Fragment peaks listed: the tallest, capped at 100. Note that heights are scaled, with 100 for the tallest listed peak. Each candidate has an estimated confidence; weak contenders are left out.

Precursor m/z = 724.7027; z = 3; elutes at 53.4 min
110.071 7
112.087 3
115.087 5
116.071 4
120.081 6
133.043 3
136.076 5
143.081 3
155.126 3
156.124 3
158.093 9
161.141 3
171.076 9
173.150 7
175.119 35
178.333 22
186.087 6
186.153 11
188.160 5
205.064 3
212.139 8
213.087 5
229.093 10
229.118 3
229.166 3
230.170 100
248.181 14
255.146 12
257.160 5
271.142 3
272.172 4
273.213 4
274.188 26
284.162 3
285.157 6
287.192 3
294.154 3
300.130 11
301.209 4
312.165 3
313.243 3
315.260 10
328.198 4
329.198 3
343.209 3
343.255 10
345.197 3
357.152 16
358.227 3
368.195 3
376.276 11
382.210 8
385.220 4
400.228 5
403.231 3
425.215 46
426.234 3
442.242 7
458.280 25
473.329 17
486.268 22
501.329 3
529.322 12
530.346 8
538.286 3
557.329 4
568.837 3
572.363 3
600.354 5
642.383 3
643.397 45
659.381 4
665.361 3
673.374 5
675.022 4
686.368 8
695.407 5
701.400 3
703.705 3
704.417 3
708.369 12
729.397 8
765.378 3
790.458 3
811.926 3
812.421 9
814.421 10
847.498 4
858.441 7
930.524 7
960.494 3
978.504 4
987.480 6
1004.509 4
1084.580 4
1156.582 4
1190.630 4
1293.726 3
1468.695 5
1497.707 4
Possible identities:
1. [TMT6plex]-IDAAEEEK[TMT6plex]YDM[Oxidation]EVR - 99%
Mods: a TMT 6/10/11-plex tag on the N-terminus, a TMT 6/10/11-plex tag on K8 and oxidation on M11
Formula: C87[13C]8H152N20[15N]2O33S
Monoisotopic mass: 2171.0822 Da
Precursor mass error: +1.9 ppm
Intensity explained: 37%
Bond coverage: 11 of 13
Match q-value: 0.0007
Protein match: Troponin I, fast skeletal muscle (TNNI2, P48788)
Location: 72-85
Protein's organism: Homo sapiens
Marked peaks: imm. R-17 (112.087) | imm. Y (136.076) | y(1)-17 (158.093) | y(1) (175.119) | intact tag (230.170) | y(2)-17 (257.160) | y(2) (274.188) | a(1) (315.260) | b(1) (343.255) | y(3)-18 (385.220) | y(3) (403.231) | b(2) (458.280) | y(4)-64 (486.268) | a(3) (501.329) | b(3) (529.322) | a(4) (572.363) | b(4) (600.354) | a(5) (701.400) | b(5) (729.397) | b(10)^2+ (811.926) | b(6) (858.441) | b(7) (987.480)

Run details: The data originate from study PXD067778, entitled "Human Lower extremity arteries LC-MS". Species of origin: Homo sapiens. The study screens proteins in lower extremity arteries from patients with type 2 diabetes and from non-diabetic controls to find therapeutic targets for diabetic vascular complications. Three diabetic and three control artery samples, obtained at amputation, were labelled with a 6-plex TMT and measured together in repeated injections. Sample conditions: material: lower extremity artery. The digestion used trypsin. Fragmentation by HCD; spectra measured on TripleTOF 5600.